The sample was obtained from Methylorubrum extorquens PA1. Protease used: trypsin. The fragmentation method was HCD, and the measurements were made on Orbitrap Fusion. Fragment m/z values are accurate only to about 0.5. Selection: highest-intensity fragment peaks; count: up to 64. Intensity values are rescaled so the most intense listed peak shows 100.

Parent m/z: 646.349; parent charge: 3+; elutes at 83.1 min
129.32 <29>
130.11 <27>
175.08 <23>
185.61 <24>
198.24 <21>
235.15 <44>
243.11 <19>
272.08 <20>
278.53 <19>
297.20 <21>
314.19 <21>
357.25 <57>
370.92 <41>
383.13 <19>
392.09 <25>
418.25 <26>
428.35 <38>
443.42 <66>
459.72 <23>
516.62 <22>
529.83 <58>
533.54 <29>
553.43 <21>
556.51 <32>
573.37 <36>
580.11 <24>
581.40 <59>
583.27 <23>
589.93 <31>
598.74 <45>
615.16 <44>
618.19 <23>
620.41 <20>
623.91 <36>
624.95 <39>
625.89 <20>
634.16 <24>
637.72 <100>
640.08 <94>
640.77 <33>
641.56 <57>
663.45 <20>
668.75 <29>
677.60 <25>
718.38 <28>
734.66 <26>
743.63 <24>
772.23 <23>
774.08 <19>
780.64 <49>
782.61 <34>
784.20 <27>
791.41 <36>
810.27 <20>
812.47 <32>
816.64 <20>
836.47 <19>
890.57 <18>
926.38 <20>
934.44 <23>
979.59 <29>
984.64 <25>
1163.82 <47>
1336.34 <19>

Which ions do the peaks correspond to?
357.25,y3+ +PIK
428.35,y4+ +A
556.51,y5+ +K
979.59,y8+ +EM[Oxidation]F
734.66,y12++
784.20,y13++ +V
812.47,y14++ +G
314.19,b3+ +ANQ
583.27,b6+ +GVL
618.19,b11++
297.20,b3-NH3+
640.77,p-H2O+++

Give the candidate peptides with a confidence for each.
ANQGVLEFVEM[Oxidation]FKAPIK
ID confidence: highly likely, 90%

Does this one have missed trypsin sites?
1 in total, after K13.

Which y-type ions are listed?
y3, y4, y5, y8, y12, y13 and y14.